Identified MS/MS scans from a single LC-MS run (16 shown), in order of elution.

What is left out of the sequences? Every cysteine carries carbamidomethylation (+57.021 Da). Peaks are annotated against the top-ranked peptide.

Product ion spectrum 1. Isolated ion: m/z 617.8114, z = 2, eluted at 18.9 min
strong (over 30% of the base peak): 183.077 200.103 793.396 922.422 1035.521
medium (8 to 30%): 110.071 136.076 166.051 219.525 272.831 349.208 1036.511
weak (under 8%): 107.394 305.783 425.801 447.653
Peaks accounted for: 183.077 b2-17, 200.103 b2, 349.208 y3, 793.396 y7, 1035.521 y9
Matches:
- AQLESDLETTK: 0.90

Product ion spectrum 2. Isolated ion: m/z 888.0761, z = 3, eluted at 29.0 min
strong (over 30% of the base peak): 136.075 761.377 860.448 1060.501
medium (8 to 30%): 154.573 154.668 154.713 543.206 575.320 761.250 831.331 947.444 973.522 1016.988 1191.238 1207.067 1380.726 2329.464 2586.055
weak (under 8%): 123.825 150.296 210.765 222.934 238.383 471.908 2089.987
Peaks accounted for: 136.075 imm(Y), 543.206 b4, 575.320 y5, 761.377 y7, 860.448 y8, 973.522 y9, 1016.988 y20^2, 1060.501 y21^2
Matches:
- YSYESGDGTKAEESGQLVGEAETVR: 0.90

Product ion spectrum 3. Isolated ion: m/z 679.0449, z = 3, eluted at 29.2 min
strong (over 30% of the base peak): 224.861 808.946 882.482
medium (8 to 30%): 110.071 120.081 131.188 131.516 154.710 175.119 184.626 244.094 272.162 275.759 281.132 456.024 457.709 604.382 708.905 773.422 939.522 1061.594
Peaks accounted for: 120.081 imm(F), 175.119 y1, 244.094 GEG internal, 272.162 b3, 604.382 y5, 708.905 y13^2, 773.422 y14^2, 808.946 y15^2, 882.482 y16^2, 1061.594 y10
Matches:
- SALFAEINKGEGITSTLKR: 0.90

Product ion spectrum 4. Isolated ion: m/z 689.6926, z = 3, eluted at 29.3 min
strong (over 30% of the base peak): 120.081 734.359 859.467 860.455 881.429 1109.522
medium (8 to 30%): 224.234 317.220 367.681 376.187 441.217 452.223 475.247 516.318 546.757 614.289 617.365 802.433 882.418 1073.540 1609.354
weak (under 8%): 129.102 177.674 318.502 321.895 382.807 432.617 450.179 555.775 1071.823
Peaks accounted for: 120.081 imm(F), 129.102 y1-18, 317.220 y3, 367.681 b8^2, 376.187 FLD internal, 441.217 b9^2, 452.223 b5, 516.318 y5, 546.757 b11-17^2, 617.365 y6, 734.359 b8, 802.433 y9, 859.467 y10, 881.429 b9, 1073.540 y12, 1109.522 b11
Matches:
- LHGGSPANFLDVGGGATAQAVK: 0.90

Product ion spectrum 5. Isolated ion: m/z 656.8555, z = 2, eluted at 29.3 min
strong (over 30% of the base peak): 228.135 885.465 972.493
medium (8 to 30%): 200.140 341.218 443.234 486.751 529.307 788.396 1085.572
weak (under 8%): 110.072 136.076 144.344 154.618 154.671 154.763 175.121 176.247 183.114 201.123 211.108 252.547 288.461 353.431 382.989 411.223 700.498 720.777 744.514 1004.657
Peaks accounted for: 175.121 y1, 183.114 IS-18 internal, 200.140 a2, 201.123 IS internal, 211.108 b2-17, 228.135 b2, 341.218 b3, 411.223 b4-17, 443.234 y8^2, 486.751 y9^2, 529.307 y5, 788.396 y7, 885.465 y8, 972.493 y9, 1085.572 y10
Matches:
- LNISPMQSPGIR: 0.99

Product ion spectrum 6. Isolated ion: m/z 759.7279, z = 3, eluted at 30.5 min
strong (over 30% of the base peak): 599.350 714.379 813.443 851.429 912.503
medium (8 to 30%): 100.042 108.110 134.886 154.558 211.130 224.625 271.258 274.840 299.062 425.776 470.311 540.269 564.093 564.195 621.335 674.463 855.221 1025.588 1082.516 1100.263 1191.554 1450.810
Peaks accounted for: 470.311 y4, 599.350 y5, 621.335 b5, 714.379 y6, 813.443 y7, 851.429 b7, 912.503 y8, 1025.588 y9
Matches:
- HLQEITESGQEIVVDEPVVR: 0.90

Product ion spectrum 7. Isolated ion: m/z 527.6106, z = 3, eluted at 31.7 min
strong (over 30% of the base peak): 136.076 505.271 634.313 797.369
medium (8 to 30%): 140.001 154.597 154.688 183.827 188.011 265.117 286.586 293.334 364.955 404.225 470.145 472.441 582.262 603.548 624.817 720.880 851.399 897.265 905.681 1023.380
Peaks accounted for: 136.076 imm(Y), 404.225 y3, 505.271 y4, 634.313 y5, 797.369 y6
Matches:
- LEETVVLYETTQR: 0.90

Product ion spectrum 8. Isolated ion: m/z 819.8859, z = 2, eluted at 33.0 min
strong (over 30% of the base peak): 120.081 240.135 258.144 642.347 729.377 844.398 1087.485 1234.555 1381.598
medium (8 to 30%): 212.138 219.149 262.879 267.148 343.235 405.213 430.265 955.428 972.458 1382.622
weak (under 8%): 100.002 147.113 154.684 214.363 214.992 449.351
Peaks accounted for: 120.081 imm(F), 147.113 y1, 240.135 b3-18, 258.144 b3, 343.235 y3, 405.213 b4, 430.265 y4, 642.347 y6, 729.377 y7, 844.398 y8, 955.428 y9-17, 972.458 y9, 1087.485 y10, 1234.555 y11
Matches:
- GTVFFDQDSPDSPVK: 0.99

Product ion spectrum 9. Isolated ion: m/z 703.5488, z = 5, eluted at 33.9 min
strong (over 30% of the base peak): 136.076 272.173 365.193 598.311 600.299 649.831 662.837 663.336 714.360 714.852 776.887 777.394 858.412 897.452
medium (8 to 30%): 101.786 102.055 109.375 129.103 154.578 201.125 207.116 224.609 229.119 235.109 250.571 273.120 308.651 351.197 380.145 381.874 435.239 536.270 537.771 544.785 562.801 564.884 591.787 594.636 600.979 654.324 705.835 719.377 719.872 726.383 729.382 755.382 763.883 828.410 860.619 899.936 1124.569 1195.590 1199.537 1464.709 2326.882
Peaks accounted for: 102.055 imm(E), 136.076 imm(Y), 201.125 VE-28 internal, 229.119 VE internal, 272.173 y2, 273.120 GNT internal, 308.651 b5^2, 365.193 b3, 380.145 TYD internal, 435.239 y3, 536.270 b9^2, 562.801 y9^2, 591.787 b10-17^2, 598.311 y10^2, 600.299 b10^2, 649.831 b11^2, 654.324 y11-17^2, 662.837 y11^2, 663.336 y11^2 isotope, 705.835 b12-17^2, 714.360 b12^2, 719.377 y12^2, 719.872 y12^2 isotope, 726.383 y5, 729.382 b6, 755.382 b13-17^2, 763.883 b13^2, 776.887 y13^2, 777.394 y13^2 isotope, 858.412 y14^2, 897.452 y7, 899.936 b16^2, 1124.569 y9, 1195.590 b21^2
Matches:
- VHQHNILNDQVEVGNTYDIEANIGNYKYPR: 0.99

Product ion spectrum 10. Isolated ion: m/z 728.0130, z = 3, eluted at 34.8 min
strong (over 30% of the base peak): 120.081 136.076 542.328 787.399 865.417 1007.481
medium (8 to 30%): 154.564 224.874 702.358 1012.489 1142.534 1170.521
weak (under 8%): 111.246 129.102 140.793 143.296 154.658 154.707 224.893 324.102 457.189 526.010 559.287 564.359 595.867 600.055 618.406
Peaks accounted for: 120.081 b2-17^2, 129.102 y1-18, 136.076 imm(Y), 324.102 YC internal, 542.328 y5, 559.287 b5, 702.358 y6, 787.399 b7, 865.417 y7, 1007.481 b9, 1012.489 y8, 1170.521 b10
Matches:
- RVTDSIDYGYFYCPAQVK: 0.90

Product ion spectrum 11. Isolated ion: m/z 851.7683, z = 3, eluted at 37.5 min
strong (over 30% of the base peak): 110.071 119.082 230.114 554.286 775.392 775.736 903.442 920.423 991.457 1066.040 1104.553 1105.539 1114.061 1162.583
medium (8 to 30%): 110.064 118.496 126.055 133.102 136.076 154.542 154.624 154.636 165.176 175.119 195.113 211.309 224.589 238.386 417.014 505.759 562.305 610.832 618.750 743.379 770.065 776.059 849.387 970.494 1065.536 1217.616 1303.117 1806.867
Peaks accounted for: 110.071 imm(H), 136.076 imm(Y), 175.119 y1, 195.113 PP internal, 230.114 b2, 775.392 y21^3, 849.387 y6, 903.442 y16^2, 920.423 y7, 991.457 y8, 1065.536 y19^2, 1104.553 y9, 1105.539 y20-17^2, 1114.061 y20^2, 1162.583 y21^2, 1217.616 y10
Matches:
- TQPPPNLPEGPAHILAANYYYAR: 0.90

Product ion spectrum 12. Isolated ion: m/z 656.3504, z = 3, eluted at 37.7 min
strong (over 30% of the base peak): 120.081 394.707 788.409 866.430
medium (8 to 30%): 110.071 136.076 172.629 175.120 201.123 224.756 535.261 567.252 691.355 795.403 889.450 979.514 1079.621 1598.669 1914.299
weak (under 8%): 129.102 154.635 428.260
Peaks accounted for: 110.071 imm(H), 175.120 y1, 201.123 VT internal, 394.707 y8^2, 535.261 y5, 691.355 y7, 788.409 y8, 795.403 b8, 866.430 b9, 889.450 y9, 979.514 b10
Matches:
- AGTTHDLVALVTPGVSAAMR: 0.90

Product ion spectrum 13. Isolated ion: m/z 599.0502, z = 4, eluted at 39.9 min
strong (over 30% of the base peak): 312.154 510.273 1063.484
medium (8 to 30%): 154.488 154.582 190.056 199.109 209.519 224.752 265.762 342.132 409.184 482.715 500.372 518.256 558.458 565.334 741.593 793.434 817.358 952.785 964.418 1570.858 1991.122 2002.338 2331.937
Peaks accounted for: 312.154 PVD internal, 409.184 b7^2, 482.715 b8^2, 510.273 y9^2, 565.334 y5, 793.434 y7, 817.358 b7, 964.418 b8, 1063.484 b9
Matches:
- IQHHDADFVPVDPEDIFLASK: 0.90

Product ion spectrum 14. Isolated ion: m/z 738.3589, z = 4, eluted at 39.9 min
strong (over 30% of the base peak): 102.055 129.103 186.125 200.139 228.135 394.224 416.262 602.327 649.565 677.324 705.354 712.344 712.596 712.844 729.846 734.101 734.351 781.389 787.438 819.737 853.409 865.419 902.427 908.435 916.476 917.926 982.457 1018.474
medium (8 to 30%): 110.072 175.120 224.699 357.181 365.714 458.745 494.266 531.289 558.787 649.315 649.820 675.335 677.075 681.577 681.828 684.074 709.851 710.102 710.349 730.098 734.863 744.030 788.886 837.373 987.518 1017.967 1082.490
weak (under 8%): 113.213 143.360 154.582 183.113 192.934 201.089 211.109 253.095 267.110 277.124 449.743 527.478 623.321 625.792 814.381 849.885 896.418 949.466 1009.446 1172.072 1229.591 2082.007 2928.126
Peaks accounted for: 102.055 imm(E), 110.072 imm(H), 175.120 y1, 186.125 GK internal, 200.139 a2, 201.089 EA internal, 211.109 b2-17, 228.135 b2, 253.095 HD internal, 267.110 EH internal, 357.181 b3, 365.714 y6^2, 394.224 y7^2, 416.262 y3, 449.743 y8-18^2, 458.745 y8^2, 494.266 y9^2, 531.289 y4, 558.787 y10^2, 602.327 y5, 649.315 y22^4, 675.335 b11^2, 681.577 y23^4, 681.828 y23^4 isotope, 705.354 y18^3, 709.851 y24^4, 710.102 y24^4 isotope, 710.349 y24^4 2nd isotope, 734.101 p-17^4, 734.351 p-17^4 isotope, 781.389 y20^3, 787.438 y7, 788.886 b13^2, 819.737 y21^3, 837.373 b7, 853.409 b14^2, 865.419 y22^3, 908.435 y23^3, 916.476 y8, 917.926 b15^2, 982.457 b16^2, 987.518 y9, 1009.446 b17-17^2, 1017.967 b17^2, 1082.490 b18^2
Matches:
- NLEHDLDNLREQVEEEAEGKADIQR: 0.99

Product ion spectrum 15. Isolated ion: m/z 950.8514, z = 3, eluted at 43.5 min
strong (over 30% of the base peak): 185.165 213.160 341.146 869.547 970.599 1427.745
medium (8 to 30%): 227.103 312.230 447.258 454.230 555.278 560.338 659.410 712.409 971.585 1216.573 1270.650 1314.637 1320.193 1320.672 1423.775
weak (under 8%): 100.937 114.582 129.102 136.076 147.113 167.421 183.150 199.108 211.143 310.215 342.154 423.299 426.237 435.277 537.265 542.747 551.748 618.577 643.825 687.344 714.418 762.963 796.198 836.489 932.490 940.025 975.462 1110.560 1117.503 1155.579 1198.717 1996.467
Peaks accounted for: 129.102 y1-18, 147.113 y1, 183.150 LP-28 internal, 185.165 a2, 199.108 TP internal, 211.143 LP internal, 213.160 b2, 227.103 PE internal, 310.215 PLV internal, 312.230 b3, 341.146 PEN internal, 423.299 PLVL internal, 426.237 NLTP internal, 435.277 y8^2, 447.258 y4, 454.230 LPEN internal, 555.278 PENLT internal, 560.338 y5, 659.410 y6, 712.409 y13^2, 869.547 y8, 970.599 y9, 1110.560 b10, 1314.637 b12, 1427.745 b13
Matches:
- VLVAENEAFHGFLPENLTPLVLATQK: 0.90

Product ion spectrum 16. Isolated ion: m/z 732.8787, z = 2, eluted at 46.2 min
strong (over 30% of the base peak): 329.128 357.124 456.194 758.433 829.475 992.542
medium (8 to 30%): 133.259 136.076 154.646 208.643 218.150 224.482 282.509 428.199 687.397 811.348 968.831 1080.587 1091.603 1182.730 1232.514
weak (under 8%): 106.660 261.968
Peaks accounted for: 136.076 imm(Y), 218.150 y2, 687.397 y6, 758.433 y7, 829.475 y8, 992.542 y9, 1091.603 y10
Matches:
- CGGVVYAAEQVLAK: 0.90

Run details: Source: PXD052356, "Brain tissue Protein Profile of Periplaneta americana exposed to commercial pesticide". Sample: Periplaneta americana. Experimental condition: material: brain tissue; treatment: commercial pesticide (Laxman Rekha). The protease here was trypsin. Peptides were fragmented with HCD and the spectra were recorded on Q Exactive.